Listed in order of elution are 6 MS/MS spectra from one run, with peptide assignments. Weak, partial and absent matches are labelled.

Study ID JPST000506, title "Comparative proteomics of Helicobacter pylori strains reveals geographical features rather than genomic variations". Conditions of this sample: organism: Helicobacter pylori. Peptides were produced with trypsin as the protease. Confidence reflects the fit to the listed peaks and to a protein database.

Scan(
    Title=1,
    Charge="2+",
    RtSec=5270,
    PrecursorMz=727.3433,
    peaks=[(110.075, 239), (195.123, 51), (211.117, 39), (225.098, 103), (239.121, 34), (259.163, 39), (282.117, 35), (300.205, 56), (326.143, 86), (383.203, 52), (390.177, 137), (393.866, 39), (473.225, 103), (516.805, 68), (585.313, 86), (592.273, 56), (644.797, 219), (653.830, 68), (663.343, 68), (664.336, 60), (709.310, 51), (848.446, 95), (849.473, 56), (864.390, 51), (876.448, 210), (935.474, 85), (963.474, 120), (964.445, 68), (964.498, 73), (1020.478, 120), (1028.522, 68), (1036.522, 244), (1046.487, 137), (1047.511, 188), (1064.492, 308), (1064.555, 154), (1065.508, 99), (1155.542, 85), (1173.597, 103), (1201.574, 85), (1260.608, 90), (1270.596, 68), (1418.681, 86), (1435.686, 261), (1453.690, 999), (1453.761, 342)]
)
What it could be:
#1 [Carbamidomethyl]-KRENYQSTHSF (confidence 50%)
#2 K[Carbamidomethyl]RENYQSTHSF (confidence 15%)
#3 KRE[Carbamidomethyl]NYQSTHSF (confidence 10%)
The doubt is over which residue is modified.
Annotated peaks, taking the likeliest candidate: 390.18 -> y3, 473.23 -> b7-H2O^2+, 585.31 -> b4, 592.27 -> b9-H2O^2+, 644.80 -> b10^2+, 876.45 -> b6, 935.47 -> a7, 963.47 -> b7, 1036.52 -> a8, 1046.49 -> b8-H2O, 1064.49 -> b8, 1201.57 -> b9, 1270.60 -> b10-H2O, 1453.69 -> precursor

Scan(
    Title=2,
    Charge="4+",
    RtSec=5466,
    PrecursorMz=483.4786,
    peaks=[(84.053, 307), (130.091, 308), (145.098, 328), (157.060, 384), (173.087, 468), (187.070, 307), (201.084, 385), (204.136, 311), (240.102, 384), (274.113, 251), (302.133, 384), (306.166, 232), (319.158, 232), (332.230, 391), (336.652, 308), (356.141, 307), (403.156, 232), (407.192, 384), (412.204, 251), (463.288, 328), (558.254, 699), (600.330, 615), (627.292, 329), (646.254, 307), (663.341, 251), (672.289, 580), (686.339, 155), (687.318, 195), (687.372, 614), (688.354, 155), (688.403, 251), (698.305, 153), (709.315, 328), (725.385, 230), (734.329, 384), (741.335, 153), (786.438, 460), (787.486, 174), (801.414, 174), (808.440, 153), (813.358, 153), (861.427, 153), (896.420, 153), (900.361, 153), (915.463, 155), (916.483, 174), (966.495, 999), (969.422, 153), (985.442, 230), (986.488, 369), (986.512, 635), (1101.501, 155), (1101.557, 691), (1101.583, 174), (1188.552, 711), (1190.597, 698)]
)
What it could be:
#1 TAEQQNASDAEVSHMKK[Carbamidomethyl] (confidence 65%)
#2 TAEQQNASDAEVSHMK[Carbamidomethyl]K (confidence 5%)
The doubt is over which residue is modified.
Annotated peaks, taking the likeliest candidate: 145.10 -> a2, 204.14 -> y1, 302.13 -> b3, 332.23 -> y2, 356.14 -> internal SHM, 558.25 -> b5, 600.33 -> y4, 672.29 -> b6, 687.32 -> y12^2+, 687.37 -> y5, 786.44 -> y6, 915.46 -> y7, 986.51 -> y8, 1101.56 -> y9, 1188.55 -> y10

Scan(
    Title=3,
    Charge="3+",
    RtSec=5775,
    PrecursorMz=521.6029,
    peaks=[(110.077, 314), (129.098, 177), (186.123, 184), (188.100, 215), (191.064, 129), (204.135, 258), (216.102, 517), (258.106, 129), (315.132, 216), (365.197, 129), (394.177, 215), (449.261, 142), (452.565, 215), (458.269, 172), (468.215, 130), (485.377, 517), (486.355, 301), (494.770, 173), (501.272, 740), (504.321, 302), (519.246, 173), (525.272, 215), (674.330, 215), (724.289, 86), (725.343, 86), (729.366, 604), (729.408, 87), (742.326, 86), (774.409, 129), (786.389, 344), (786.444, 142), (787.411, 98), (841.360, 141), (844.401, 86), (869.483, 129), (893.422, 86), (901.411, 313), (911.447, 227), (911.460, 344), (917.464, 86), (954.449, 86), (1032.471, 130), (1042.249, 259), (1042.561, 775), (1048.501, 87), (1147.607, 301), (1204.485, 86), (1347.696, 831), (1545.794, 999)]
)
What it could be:
#1 NTSIVHHQEEALK[Carbamidomethyl] (confidence 45%)
Annotated peaks: 186.12 -> y1-H2O, 188.10 -> a2, 204.14 -> y1, 216.10 -> b2, 774.41 -> y6, 911.46 -> y7, 917.46 -> b8, 1048.50 -> y8, 1147.61 -> y9, 1347.70 -> y11

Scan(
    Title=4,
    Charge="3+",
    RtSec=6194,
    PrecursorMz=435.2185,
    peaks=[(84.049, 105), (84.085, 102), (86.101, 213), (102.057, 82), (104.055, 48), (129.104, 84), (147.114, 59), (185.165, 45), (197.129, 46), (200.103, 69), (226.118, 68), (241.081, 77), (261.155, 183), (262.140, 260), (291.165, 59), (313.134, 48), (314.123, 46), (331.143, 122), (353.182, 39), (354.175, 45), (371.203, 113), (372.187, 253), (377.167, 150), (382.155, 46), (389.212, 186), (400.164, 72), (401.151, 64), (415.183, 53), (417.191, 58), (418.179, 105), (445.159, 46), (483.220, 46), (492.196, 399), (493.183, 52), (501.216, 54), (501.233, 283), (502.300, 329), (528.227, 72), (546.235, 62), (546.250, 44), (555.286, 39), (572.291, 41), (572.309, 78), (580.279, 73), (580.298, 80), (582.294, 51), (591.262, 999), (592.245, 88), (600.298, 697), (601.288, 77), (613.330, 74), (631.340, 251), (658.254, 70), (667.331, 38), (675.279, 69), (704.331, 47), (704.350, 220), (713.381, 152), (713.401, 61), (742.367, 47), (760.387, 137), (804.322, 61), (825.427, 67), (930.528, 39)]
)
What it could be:
#1 [Carbamidomethyl]-KADEVIVDDDK (confidence 50%)
#2 KAD[Carbamidomethyl]EVIVDDDK (confidence 10%)
#3 K[Carbamidomethyl]ADEVIVDDDK (confidence 10%)
The doubt is over which residue is modified.
Annotated peaks, taking the likeliest candidate: 102.06 -> immonium E, 129.10 -> y1-H2O, 147.11 -> y1, 262.14 -> y2, 354.18 -> b3-H2O, 372.19 -> b3, 377.17 -> y3, 415.18 -> internal ADEV, 445.16 -> internal VDDD, 483.22 -> b4-H2O, 492.20 -> y4, 501.23 -> b4, 582.29 -> b5-H2O, 591.26 -> y5, 600.30 -> b5, 704.35 -> y6, 713.38 -> b6

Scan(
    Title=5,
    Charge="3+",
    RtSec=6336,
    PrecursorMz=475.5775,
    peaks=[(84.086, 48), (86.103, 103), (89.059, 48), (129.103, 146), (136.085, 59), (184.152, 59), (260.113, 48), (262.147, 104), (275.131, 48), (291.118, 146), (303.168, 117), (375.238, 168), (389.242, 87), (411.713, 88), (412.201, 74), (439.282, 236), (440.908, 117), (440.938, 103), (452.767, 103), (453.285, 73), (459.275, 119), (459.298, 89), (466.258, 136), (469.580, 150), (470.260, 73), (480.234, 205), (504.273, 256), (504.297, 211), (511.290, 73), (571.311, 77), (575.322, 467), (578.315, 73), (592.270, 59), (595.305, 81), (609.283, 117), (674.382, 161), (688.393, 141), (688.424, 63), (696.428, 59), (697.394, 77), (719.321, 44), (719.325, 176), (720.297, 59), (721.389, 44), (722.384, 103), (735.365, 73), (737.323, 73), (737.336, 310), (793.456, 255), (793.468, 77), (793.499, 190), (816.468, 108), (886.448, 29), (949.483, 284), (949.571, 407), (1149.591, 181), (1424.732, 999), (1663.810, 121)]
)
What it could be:
#1 ERH[Carbamidomethyl]EQIAEISR (confidence 45%)
#2 E[Carbamidomethyl]RHEQIAEISR (confidence 15%)
#3 [Carbamidomethyl]-ERHEQIAEISR (confidence 10%)
The doubt is over which residue is modified.
Annotated peaks, taking the likeliest candidate: 262.15 -> y2, 375.24 -> y3, 469.58 -> precursor-H2O^3+, 480.23 -> b3, 504.27 -> y4, 575.32 -> y5, 609.28 -> b4, 688.39 -> y6, 719.32 -> b5-H2O, 720.30 -> b5-NH3, 737.34 -> b5, 816.47 -> y7, 1424.73 -> precursor

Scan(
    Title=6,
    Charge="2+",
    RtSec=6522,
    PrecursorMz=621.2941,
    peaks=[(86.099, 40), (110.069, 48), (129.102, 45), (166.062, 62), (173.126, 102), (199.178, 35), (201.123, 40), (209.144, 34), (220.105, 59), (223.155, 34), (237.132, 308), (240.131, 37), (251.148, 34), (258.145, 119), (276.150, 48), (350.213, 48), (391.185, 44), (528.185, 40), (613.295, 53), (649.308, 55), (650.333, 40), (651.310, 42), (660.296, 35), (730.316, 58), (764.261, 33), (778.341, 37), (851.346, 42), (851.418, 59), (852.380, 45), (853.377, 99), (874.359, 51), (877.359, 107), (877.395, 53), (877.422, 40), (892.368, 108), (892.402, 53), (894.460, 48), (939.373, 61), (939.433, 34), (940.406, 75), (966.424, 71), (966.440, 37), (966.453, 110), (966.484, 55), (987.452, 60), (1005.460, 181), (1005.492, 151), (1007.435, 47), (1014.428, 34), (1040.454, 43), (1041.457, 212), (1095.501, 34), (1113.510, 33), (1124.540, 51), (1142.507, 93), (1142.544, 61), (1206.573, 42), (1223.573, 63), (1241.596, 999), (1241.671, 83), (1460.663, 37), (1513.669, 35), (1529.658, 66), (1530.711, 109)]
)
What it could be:
#1 VHLNLHDDEK + a sodium ion in place of a proton (+21.982 Da) (site open) (confidence 90%)
Annotated peaks: 86.10 -> immonium L/I, 110.07 -> immonium H, 129.10 -> y1-H2O, 237.13 -> b2, 258.15 -> y2-H2O, 350.21 -> b3, 391.19 -> y3, 528.19 -> y4, 778.34 -> y6, 851.42 -> b7, 874.36 -> y7-H2O, 892.37 -> y7, 966.44 -> b8, 987.45 -> y8-H2O, 1005.46 -> y8, 1095.50 -> b9, 1142.51 -> y9